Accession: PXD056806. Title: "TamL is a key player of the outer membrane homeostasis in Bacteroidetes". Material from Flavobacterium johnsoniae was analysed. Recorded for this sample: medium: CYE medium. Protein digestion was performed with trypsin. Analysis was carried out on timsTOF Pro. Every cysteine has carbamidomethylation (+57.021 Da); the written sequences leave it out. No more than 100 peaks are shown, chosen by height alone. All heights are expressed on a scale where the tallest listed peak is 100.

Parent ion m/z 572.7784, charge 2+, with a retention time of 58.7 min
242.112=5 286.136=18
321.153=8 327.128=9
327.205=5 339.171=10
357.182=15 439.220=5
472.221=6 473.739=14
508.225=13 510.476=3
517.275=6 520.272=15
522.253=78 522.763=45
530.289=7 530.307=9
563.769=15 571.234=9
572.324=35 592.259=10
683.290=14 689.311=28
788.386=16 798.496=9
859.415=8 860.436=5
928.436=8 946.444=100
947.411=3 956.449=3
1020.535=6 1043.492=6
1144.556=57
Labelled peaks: 439.220 -> y3+; 689.311 -> y5+; 788.386 -> y6+; 859.415 -> y7+; 946.444 -> y8+; 1043.492 -> y9+; 522.253 -> y9++; 286.136 -> b3+; 357.182 -> b4+; 928.436 -> y8-H2O+; 339.171 -> b4-H2O+; 563.769 -> precursor-H2O++
Putative peptide: TPSAVSYYEK (prob. 99%)
Precursor mass error: -2.2 ppm
Share of listed intensity explained: 51%
Bonds covered: 6 of 9
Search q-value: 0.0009
Protein's organism: Flavobacterium johnsoniae
Observed mass: 1143.542 Da
Order not shown by the fragments: S6-Y7, Y8-K10